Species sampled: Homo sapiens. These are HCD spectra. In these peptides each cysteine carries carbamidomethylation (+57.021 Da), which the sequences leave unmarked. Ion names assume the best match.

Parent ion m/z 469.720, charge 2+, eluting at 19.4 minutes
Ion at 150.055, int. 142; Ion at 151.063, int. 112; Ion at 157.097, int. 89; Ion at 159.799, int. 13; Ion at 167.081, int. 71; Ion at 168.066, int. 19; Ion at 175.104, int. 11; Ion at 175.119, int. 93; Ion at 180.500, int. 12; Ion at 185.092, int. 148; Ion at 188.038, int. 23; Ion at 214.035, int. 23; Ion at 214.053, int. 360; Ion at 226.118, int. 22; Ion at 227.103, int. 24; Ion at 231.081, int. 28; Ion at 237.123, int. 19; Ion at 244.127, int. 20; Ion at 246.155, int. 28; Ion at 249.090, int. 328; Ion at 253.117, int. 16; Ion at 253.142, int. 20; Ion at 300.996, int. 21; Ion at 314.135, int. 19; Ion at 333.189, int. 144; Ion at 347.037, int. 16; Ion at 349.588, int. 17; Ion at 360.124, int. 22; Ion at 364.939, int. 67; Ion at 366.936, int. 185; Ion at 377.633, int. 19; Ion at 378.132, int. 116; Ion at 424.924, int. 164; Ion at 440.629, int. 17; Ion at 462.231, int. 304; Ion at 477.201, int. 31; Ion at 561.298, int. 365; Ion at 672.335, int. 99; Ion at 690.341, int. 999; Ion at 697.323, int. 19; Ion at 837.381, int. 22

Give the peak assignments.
[(175.12, "y1+"), (185.09, "b2-CH4SO+"), (231.08, "b2-H2O+"), (246.16, "y2+"), (249.09, "b2+"), (314.14, "b3-CH4SO+"), (333.19, "y3+"), (360.12, "b3-H2O+"), (378.13, "b3+"), (462.23, "y4+"), (477.20, "b4+"), (561.30, "y5+"), (672.34, "y6-H2O+"), (690.34, "y6+"), (837.38, "y7+")]

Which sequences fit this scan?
{"TM(+15.99)EVESAR": "90%"}

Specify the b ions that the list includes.
b2, b3 and b4.

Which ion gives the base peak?
Peak at m/z 690.341, assigned y6+: the last 6 residues (EVESAR), charge 1+.

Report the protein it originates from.
Sorting nexin-15 (SNX15, Q9NRS6), residues 236 to 243.